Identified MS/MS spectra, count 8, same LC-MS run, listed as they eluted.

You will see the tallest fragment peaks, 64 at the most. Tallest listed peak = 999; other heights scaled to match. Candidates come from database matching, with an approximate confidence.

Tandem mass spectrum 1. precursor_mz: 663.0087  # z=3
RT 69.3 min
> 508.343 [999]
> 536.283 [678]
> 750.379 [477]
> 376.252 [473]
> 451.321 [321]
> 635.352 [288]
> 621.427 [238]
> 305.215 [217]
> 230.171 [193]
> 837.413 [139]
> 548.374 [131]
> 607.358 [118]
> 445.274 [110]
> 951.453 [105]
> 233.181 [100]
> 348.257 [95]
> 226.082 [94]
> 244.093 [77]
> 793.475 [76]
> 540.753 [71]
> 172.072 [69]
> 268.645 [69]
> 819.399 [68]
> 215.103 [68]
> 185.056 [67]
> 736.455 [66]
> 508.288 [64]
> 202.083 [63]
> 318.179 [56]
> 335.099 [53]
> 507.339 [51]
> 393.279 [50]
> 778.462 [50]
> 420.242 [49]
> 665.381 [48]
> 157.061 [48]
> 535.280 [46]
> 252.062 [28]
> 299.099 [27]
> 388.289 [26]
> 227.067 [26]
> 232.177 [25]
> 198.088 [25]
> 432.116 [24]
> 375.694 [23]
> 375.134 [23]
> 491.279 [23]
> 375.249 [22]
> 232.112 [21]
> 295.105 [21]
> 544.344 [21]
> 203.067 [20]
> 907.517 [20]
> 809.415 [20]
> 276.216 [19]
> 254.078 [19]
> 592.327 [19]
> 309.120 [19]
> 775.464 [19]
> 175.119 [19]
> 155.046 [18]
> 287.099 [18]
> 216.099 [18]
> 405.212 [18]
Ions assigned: 451.32: y1 +K[TMTpro] | 508.34: y2 +G | 621.43: y3 +L | 736.46: y4 +D | 793.48: y5 +G | 907.52: y6 +N | 376.25: b1 +[TMTpro]-A | 536.28: b2 +C[Carbamidomethyl] | 635.35: b3 +V | 750.38: b4 +D | 837.41: b5 +S | 951.45: b6 +N | 775.46: y5-H2O | 819.40: b5-H2O | 348.26: a1 | 508.29: a2 | 607.36: a3 | 809.42: a5 | 172.07: NG internal | 185.06: DS-H2O internal | 202.08: SN internal | 203.07: DS internal | 215.10: VD internal | 216.10: NE-CO internal | 226.08: NE-H2O internal | 244.09: NE internal | 287.10: NGD internal | 375.13: C[Carbamidomethyl]VD internal | 305.22: intact tag
Top hit: [TMTpro]-AC[Carbamidomethyl]VDSNENGDLGK[TMTpro] (0.99)
Formula: C69[13C]14H137N19[15N]4O30S; Residues whose order the peaks leave open: none

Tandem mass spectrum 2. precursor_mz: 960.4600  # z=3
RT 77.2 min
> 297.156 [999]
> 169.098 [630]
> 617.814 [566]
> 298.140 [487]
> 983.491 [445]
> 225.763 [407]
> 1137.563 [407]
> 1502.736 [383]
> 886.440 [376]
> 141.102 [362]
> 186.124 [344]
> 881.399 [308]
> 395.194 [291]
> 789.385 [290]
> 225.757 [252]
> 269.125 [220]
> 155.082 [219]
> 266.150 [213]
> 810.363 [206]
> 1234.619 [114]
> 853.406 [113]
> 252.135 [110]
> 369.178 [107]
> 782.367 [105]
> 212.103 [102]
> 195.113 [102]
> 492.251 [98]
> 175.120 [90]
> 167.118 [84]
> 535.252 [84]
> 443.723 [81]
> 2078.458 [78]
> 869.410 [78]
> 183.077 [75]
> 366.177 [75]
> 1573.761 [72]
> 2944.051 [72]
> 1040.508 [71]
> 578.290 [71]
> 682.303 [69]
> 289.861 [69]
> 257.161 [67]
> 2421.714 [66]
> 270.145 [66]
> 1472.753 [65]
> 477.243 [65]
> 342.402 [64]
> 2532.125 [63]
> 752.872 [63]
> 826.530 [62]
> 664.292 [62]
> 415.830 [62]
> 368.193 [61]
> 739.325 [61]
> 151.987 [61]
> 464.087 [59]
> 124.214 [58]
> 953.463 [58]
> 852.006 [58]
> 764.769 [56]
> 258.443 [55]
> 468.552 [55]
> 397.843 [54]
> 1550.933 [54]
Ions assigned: 175.12: y1 +R | 477.24: y4 +TSN | 578.29: y5 +T | 789.39: y7 +PN | 395.19: y7(2+) | 886.44: y8 +P | 443.72: y8(2+) | 983.49: y9 +P | 492.25: y9(2+) | 1040.51: y10 +G | 1137.56: y11 +P | 1234.62: y12 +P | 617.81: y12(2+) | 1502.74: y16 | 1573.76: y17 +A | 298.14: b3 +[Acetyl]-SAP | 369.18: b4 +A | 869.41: y8-NH3 | 183.08: b2-H2O | 270.15: a3 | 212.10: PGG internal | 252.14: GPP internal | 266.15: PPA internal | 269.13: PGGG internal | 297.16: PAQ internal | 366.18: PGGGP internal | 368.19: APAQ internal
Top hit: [Acetyl]-SAPAQPPAEGTEGAAPGGGPPGPPPNTTSNR (0.90)
Formula: C121H187N37O45; Residues whose order the peaks leave open: S1-P3, Q5-A14, P16-G19, P25-N26, T28-N30

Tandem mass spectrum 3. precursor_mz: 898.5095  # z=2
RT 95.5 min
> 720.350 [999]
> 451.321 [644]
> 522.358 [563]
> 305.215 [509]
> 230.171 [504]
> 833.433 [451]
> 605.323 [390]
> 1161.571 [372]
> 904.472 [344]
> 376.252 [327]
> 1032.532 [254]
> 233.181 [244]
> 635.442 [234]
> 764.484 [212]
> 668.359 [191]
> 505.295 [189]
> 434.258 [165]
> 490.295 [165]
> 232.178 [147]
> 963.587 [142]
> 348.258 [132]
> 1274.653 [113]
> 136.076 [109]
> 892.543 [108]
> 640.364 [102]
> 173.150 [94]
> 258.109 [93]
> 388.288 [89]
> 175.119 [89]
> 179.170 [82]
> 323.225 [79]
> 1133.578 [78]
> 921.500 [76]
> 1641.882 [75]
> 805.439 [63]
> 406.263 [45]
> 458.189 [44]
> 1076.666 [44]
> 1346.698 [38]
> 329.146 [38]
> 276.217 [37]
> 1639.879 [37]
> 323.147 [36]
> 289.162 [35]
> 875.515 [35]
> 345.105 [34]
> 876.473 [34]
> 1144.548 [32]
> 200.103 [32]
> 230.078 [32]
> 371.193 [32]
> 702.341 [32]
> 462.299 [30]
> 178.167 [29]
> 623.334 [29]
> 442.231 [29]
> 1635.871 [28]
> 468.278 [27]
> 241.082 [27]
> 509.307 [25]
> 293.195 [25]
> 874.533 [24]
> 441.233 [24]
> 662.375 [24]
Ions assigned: 451.32: y1 +K[TMTpro] | 522.36: y2 +A | 635.44: y3 +I | 764.48: y4 +E | 892.54: y5 +Q | 963.59: y6 +A | 1076.67: y7 +L | 376.25: b1 +[TMTpro]-A | 490.30: b2 +N | 605.32: b3 +D | 720.35: b4 +D | 833.43: b5 +L | 904.47: b6 +A | 1032.53: b7 +Q | 1161.57: b8 +E | 1274.65: b9 +I | 874.53: y5-H2O | 875.52: y5-NH3 | 702.34: b4-H2O | 1144.55: b8-NH3 | 348.26: a1 | 462.30: a2 | 805.44: a5 | 876.47: a6 | 1133.58: a8 | 200.10: AQ internal | 230.08: ND internal | 258.11: QE internal | 329.15: AQE internal | 345.11: NDD internal | 371.19: QEI internal | 442.23: LAQE internal | 458.19: NDDL internal | 305.22: intact tag
Top hit: [TMTpro]-ANDDLAQEIAK[TMTpro] (0.99)
Formula: C65[13C]14H132N16[15N]4O26; Residues whose order the peaks leave open: none

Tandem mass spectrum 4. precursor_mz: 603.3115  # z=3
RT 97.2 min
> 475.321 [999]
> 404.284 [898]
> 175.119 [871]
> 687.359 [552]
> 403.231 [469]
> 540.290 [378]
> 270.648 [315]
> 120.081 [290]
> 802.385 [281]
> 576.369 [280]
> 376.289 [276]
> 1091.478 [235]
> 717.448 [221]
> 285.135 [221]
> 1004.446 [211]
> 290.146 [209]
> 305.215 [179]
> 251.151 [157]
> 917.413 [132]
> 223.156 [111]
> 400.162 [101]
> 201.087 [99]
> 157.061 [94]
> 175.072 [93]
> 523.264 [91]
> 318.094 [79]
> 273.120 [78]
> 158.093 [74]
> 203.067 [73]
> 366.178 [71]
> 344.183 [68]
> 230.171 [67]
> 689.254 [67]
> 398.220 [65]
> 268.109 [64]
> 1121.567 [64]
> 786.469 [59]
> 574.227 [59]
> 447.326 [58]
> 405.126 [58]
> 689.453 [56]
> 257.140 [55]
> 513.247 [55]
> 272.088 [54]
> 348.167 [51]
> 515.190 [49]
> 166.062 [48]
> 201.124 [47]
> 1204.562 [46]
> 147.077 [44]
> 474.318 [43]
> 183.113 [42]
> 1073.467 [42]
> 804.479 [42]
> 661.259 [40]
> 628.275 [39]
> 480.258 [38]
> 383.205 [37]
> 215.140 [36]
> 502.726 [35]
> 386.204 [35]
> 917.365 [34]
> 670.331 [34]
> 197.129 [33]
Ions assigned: 175.12: y1 +R | 290.15: y2 +D | 403.23: y3 +L | 540.29: y4 +H | 270.65: y4(2+) | 687.36: y5 +F | 344.18: y5(2+) | 802.39: y6 +D | 917.41: y7 +D | 1004.45: y8 +S | 502.73: y8(2+) | 1091.48: y9 +S | 1204.56: y10 +L | 404.28: b1 +[TMTpro]-V | 475.32: b2 +A | 717.45: b4 +EL | 804.48: b5 +S | 1121.57: b8 +SDD | 158.09: y1-NH3 | 273.12: y2-NH3 | 386.20: y3-NH3 | 523.26: y4-NH3 | 670.33: y5-NH3 | 1073.47: y9-H2O | 786.47: b5-H2O | 376.29: a1 | 447.33: a2 | 576.37: a3 | 689.45: a4 | 147.08: SS-CO internal | 157.06: SS-H2O internal | 175.07: SS internal | 183.11: LS-H2O internal | 201.09: AE internal | 201.12: LS internal | 203.07: SD internal | 223.16: HL-CO internal | 251.15: HL internal | 257.14: FH-CO internal | 285.14: FH internal | 318.09: SDD internal | 366.18: HLD internal | 398.22: FHL internal | 400.16: DFH internal | 405.13: SSDD internal | 513.25: DFHL internal | 515.19: DDFH internal | 120.08: F immonium | 305.22: intact tag
Top hit: [TMTpro]-VAELSSDDFHLDR (0.99)
Formula: C72[13C]7H123N19[15N]2O27; Residues whose order the peaks leave open: none

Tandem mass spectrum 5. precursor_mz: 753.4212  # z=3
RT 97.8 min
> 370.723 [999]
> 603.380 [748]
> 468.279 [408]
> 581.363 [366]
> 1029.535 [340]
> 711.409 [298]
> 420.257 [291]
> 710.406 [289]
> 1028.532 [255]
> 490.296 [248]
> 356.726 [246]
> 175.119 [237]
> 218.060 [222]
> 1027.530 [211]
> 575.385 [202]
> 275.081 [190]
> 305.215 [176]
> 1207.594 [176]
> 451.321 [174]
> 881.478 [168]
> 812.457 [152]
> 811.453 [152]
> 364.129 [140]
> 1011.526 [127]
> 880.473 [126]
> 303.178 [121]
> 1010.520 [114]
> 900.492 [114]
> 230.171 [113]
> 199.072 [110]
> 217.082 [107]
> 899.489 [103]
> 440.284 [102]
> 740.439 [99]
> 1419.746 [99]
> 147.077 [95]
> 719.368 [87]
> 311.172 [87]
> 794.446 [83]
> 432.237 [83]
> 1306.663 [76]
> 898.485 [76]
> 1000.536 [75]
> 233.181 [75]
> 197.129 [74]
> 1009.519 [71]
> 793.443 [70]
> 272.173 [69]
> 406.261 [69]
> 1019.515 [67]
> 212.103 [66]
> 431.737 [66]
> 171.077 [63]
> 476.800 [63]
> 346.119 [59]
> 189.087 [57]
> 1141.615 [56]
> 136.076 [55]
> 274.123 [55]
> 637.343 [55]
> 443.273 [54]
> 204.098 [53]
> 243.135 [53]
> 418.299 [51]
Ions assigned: 175.12: y1 +R | 303.18: y3 +GA | 719.37: y7 | 1019.52: y10 +SNV | 1207.59: y12 +ST | 1306.66: y13 +V | 1419.75: y14 +L | 490.30: b2 +[TMTpro]-QG | 603.38: b3 +I | 740.44: b4 +H | 370.72: b4(2+) | 420.26: b5(2+) +V | 476.80: b6(2+) +L | 575.39: a3 | 305.22: intact tag
Top hit: [TMTpro]-QGIHVLVSTSNVSSLEGAR (0.99)
Formula: C90[13C]7H165N27[15N]2O32; Residues whose order the peaks leave open: Q1-G2, S8-T9, S10-V12, S13-E16, G17-A18

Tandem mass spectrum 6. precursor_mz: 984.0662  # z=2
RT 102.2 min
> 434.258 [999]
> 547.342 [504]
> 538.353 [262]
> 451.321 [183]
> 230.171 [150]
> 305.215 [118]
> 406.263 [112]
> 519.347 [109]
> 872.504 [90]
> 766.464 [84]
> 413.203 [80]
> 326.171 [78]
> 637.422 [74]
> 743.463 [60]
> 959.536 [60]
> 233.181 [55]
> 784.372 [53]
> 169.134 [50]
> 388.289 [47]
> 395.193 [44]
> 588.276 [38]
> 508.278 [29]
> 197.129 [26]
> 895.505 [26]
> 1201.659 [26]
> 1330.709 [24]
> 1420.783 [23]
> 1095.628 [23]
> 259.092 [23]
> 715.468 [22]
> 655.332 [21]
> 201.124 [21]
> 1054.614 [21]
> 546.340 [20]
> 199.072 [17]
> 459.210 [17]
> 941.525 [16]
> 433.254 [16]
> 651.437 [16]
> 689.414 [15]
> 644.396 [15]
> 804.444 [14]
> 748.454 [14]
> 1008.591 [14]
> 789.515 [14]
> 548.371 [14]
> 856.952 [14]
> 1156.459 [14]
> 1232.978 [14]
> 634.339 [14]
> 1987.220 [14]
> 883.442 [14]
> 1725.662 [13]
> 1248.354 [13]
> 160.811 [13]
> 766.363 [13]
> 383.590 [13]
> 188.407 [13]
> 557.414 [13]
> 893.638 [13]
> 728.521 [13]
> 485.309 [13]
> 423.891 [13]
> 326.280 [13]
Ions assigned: 451.32: y1 +K[TMTpro] | 538.35: y2 +S | 637.42: y3 +V | 766.46: y4 +E | 895.51: y5 +E | 1008.59: y6 +I | 1095.63: y7 +S | 1420.78: y10 +PVE | 434.26: b1 +[TMTpro]-E | 547.34: b2 +I | 644.40: b3 +P | 743.46: b4 +V | 872.50: b5 +E | 959.54: b6 +S | 1201.66: b8 +IE | 1330.71: b9 +E | 748.45: y4-H2O | 941.53: b6-H2O | 1054.61: b7-H2O | 406.26: a1 | 519.35: a2 | 715.47: a4 | 169.13: PV-CO internal | 197.13: PV internal | 201.12: SI internal | 259.09: EE internal | 326.17: PVE internal | 413.20: PVES internal | 459.21: ESIE internal | 655.33: PVESIE internal | 305.22: intact tag
Top hit: [TMTpro]-EIPVESIEEVSK[TMTpro] (0.99)
Formula: C75[13C]14H149N15[15N]4O29; Residues whose order the peaks leave open: none

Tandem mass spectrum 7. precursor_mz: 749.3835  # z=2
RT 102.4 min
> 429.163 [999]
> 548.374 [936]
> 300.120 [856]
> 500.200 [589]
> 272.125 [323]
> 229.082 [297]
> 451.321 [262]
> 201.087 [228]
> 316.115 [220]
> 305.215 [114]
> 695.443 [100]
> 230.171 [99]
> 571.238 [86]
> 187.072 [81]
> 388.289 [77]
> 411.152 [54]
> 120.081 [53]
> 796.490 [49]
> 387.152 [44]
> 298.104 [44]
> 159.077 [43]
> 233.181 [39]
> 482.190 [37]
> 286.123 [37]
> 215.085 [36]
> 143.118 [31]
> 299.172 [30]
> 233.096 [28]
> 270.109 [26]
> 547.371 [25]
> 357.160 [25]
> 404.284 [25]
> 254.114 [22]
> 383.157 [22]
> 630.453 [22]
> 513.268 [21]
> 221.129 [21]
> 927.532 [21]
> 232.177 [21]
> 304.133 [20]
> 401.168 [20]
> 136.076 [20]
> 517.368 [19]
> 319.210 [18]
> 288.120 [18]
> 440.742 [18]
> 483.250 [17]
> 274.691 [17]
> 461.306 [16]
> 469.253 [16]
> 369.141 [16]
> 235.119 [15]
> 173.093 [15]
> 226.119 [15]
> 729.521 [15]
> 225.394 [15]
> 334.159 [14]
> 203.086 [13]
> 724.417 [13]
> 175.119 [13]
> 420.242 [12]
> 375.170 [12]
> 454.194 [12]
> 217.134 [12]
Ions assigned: 451.32: y1 +K[TMTpro] | 548.37: y2 +P | 695.44: y3 +F | 796.49: y4 +T | 927.53: y5 +M | 229.08: b2 +[Acetyl]-AD | 300.12: b3 +A | 429.16: b4 +E | 500.20: b5 +A | 571.24: b6 +A | 411.15: b4-H2O | 482.19: b5-H2O | 201.09: a2 | 272.13: a3 | 401.17: a4 | 159.08: DA-CO internal | 187.07: DA internal | 203.09: AM internal | 215.09: MT-H2O internal | 233.10: MT internal | 286.12: AMT-H2O internal | 298.10: DAE-H2O internal | 304.13: AMT internal | 316.12: DAE internal | 375.17: AAMT internal | 387.15: DAEA internal | 120.08: F immonium | 305.22: intact tag
Top hit: [Acetyl]-ADAEAAMTFPK[TMTpro] (0.99)
Formula: C60[13C]7H105N13[15N]2O21S; Residues whose order the peaks leave open: A1-D2

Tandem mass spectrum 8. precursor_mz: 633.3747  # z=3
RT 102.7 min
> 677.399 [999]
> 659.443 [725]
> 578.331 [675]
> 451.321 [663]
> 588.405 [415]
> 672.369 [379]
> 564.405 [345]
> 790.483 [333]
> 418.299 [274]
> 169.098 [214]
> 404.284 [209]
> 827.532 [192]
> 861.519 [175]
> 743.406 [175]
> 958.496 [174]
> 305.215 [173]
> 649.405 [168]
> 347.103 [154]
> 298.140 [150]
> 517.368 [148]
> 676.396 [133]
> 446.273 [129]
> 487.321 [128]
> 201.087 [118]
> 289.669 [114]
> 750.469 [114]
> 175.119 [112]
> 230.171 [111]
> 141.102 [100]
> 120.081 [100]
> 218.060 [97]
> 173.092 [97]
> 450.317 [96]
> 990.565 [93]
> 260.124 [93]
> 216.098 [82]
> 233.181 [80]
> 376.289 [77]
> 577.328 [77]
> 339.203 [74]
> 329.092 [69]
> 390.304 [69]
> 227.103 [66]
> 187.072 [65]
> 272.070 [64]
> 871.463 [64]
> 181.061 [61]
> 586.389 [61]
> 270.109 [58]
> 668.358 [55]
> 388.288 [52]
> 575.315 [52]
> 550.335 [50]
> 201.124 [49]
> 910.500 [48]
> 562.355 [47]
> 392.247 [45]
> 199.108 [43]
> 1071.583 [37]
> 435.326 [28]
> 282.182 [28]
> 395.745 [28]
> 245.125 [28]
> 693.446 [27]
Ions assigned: 175.12: y1 +R | 446.27: y4 +ALS | 575.32: y5 +E | 672.37: y6 +P | 743.41: y7 +A | 871.46: y8 +Q | 958.50: y9 +S | 1071.58: y10 +I | 404.28: b1 +[TMTpro]-V | 517.37: b2 +L | 588.41: b3 +A | 659.44: b4 +A | 827.53: b6 +PA | 245.13: y2-NH3 | 376.29: a1 | 282.18: PAI internal | 298.14: APE internal | 305.22: intact tag
Top hit: [TMTpro]-VLAAPAISQAPEALSR (0.99)
Formula: C78[13C]7H145N21[15N]2O25; Residues whose order the peaks leave open: P5-A6, A13-S15
Probable second peptide in the scan: [TMTpro]-LC[Carbamidomethyl]VIAEC[Carbamidomethyl]GELK[TMTpro]/3 at m/z 634.02, with 451.32: y1 | 564.41: y2 | 578.33: b2 | 677.40: b3 | 693.45: y3 | 750.47: y4 | 790.48: b4 | 861.52: b5 | 910.50: y5 | 990.57: b6

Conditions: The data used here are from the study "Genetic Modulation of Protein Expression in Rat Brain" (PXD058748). The sample was taken from Rattus norvegicus. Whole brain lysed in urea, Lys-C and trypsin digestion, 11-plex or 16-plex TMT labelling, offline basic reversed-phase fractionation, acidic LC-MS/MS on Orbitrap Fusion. The sample: material: whole brain. Protein cleavage by trypsin. These are HCD spectra acquired on Orbitrap Fusion.